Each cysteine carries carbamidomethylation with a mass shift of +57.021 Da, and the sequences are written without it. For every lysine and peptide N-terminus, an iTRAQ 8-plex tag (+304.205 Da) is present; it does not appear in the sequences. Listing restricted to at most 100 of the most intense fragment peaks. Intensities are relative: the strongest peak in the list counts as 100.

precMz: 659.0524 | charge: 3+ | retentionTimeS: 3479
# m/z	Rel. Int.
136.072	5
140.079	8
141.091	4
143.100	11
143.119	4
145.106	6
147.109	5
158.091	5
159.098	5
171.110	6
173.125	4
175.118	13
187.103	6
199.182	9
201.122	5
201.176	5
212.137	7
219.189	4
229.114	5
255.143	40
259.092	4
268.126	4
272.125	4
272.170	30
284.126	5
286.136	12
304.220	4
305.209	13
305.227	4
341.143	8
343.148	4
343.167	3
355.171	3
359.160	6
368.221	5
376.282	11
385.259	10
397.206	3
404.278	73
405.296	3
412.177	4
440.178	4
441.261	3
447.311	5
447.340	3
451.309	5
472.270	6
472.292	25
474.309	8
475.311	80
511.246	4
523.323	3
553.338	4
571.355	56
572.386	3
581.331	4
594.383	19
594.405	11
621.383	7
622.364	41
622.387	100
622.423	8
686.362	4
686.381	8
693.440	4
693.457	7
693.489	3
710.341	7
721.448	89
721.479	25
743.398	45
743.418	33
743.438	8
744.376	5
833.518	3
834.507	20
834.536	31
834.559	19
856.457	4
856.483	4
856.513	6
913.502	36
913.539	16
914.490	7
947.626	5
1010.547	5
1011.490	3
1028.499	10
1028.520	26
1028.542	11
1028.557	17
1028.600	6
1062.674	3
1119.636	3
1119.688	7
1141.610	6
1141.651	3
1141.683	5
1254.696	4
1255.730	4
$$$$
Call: VAFVLIDGLGDVSLPR (prob. 99%)
Cleavages seen: 15 of 15; Precursor neutral mass: 1974.135 Da; Order not fixed by the main ion series: none
Peaks accounted for: 158.09: y1-17, 175.12: y1, 201.12: internal SL, 255.14: y2-17, 272.17: y2, 286.14: internal IDG, 305.21: intact tag, 368.22: y3-17, 376.28: a1, 385.26: y3, 404.28: b1, 472.29: y4, 475.31: b2, 553.34: y5-18, 571.36: y5, 594.38: a3, 622.39: b3, 686.38: y6, 693.46: a4, 721.45: b4, 743.40: y7, 834.54: b5, 856.48: y8, 913.50: y9, 947.63: b6, 1011.49: y10-17, 1028.54: y10, 1119.69: b8, 1141.61: y11, 1254.70: y12

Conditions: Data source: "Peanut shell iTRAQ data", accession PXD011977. The origin of the sample is Arachis hypogaea. Experimental condition: run type: fraction series; material: shell; extract: high-pH reversed-phase peptide fraction; itraq channels: mixed treatment conditions. The proteins had been digested by trypsin. Note that the instrument was TripleTOF 5600.